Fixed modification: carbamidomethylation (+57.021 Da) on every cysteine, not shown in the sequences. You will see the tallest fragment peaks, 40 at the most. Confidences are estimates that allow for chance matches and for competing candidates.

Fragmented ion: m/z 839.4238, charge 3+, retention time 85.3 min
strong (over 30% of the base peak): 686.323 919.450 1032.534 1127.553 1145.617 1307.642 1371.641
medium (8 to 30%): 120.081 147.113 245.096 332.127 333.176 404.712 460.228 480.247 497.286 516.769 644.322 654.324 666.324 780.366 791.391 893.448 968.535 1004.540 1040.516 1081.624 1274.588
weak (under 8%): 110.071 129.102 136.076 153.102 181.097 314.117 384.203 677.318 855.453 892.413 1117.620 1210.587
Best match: FVHIM(ox)FQLLPM(ox)SFLNWFGEK
Certainty: firm, 99%
Elemental formula: C122H174N26O28S2
Precursor mass error: +2.5 ppm
Matched intensity: 95%
Bond coverage: 16 of 19
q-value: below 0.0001
Residues the ladder does not order: F1-H3, G18-E19
Peak assignments: y11++ 686.323; b8+ 1032.534; y11+ 1371.641; b9+ 1145.617; b7+ 919.450; y9+ 1127.553; y11-CH4SO+ 1307.642; int PM(ox) 245.096; b7++ 460.228; y7+ 893.448; Imm-F 120.081; y6+ 780.366; y11-CH4SO++ 654.324; b8++ 516.769; y8+ 1040.516; y3+ 333.176; b5+ 644.322; b9-CH4SO+ 1081.624; b8-CH4SO+ 968.535; y4+ 480.247; y1+ 147.113; b6+ 791.391; y5+ 666.324; y10+ 1274.588; a8+ 1004.540; b4+ 497.286; int PM(ox)S 332.127; b3+ 384.203; y11-H2O++ 677.318; a9+ 1117.620; int PM(ox)S-H2O 314.117; y1-H2O+ 129.102; y10-CH4SO+ 1210.587; Imm-H 110.071; b7-CH4SO+ 855.453

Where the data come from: Sample origin: Scophthalmus maximus. Sample details: material: liver lipid droplets; time: 48 hours post-injection; treatment: PBS injection (control). The digest was prepared with trypsin. Acquired on Q Exactive HF with HCD.